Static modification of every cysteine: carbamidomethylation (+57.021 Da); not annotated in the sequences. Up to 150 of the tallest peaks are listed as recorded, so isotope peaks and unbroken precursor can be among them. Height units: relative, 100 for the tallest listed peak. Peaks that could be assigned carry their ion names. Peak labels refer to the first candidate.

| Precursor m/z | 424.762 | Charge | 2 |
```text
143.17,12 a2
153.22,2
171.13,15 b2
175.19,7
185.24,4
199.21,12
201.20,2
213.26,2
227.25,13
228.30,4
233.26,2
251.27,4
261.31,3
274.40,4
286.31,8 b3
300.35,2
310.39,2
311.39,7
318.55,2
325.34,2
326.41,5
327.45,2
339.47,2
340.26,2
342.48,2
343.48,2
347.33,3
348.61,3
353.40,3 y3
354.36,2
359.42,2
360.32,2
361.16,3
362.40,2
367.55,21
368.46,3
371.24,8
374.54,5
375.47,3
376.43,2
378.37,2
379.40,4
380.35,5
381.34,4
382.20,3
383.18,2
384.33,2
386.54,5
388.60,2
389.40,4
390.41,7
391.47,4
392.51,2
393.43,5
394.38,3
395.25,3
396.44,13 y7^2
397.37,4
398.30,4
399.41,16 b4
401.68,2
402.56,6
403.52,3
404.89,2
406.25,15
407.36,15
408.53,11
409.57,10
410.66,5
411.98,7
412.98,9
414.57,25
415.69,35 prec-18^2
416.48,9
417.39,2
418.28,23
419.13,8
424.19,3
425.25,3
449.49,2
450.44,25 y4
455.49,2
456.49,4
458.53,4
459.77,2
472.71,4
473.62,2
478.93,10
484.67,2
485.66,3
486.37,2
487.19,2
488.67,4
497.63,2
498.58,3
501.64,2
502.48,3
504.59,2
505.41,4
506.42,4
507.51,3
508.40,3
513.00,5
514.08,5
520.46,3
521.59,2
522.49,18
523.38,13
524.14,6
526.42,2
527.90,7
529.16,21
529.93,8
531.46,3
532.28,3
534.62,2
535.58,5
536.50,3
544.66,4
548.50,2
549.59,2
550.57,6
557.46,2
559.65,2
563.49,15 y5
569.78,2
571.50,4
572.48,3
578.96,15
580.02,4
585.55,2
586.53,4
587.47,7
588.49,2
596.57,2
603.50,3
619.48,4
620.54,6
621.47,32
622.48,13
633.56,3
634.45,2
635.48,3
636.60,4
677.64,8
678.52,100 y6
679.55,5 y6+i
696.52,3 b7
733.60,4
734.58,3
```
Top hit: GLDIPSIK[+6.0201]
Confidence in the match: 0.99
Elemental formula: C32[13C]6H67N9O12; Matched intensity: 26%; Cleavages seen: 6 of 7; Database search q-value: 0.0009; Protein match: ATP-dependent RNA helicase DDX42 (DDX42, Q86XP3); Residues whose order the peaks leave open: S6-I7

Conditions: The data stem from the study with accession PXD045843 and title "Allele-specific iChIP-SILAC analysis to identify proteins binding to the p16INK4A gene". The sample analysed here came from Homo sapiens. The digest was prepared with trypsin. Acquired on LTQ Orbitrap Velos with CID. Fragments were measured at unit resolution, so match them within 0.5 m/z.